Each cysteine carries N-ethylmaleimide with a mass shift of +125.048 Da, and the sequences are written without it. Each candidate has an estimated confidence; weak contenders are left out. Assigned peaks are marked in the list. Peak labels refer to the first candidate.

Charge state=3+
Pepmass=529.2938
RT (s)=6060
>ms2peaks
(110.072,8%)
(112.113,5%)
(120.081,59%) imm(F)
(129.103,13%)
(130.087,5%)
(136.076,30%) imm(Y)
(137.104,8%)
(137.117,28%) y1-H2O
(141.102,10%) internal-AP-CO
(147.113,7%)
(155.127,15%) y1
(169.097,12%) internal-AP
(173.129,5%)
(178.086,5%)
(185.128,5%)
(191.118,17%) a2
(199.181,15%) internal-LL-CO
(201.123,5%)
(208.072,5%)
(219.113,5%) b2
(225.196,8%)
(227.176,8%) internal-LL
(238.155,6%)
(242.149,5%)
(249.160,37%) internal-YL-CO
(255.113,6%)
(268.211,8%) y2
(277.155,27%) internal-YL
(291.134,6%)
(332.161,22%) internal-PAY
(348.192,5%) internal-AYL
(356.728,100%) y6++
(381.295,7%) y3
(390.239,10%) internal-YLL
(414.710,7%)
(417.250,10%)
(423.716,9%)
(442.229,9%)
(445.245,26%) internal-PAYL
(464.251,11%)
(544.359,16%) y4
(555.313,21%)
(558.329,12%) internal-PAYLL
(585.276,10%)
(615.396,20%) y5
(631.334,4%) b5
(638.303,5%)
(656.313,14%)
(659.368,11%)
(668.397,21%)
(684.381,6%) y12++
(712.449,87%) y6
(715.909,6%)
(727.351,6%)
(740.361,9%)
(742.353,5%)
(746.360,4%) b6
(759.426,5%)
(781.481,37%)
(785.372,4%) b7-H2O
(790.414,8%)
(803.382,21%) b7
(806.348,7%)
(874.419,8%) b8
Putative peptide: AFK(+8.01)EFDGAPAYLLK(+8.01)
Est. probability: 0.99
PTMs: a heavy SILAC label on K3 and a heavy SILAC label on K14
Cleavages seen: 10 of 13
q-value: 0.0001
Protein: LD45607p (CG31879, Q7KTG0)
Residues: 438-451
Organism: Drosophila melanogaster

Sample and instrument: The sample comes from Drosophila melanogaster. For digestion, trypsin was used. MS2 spectra: HCD, acquired on Q Exactive Plus.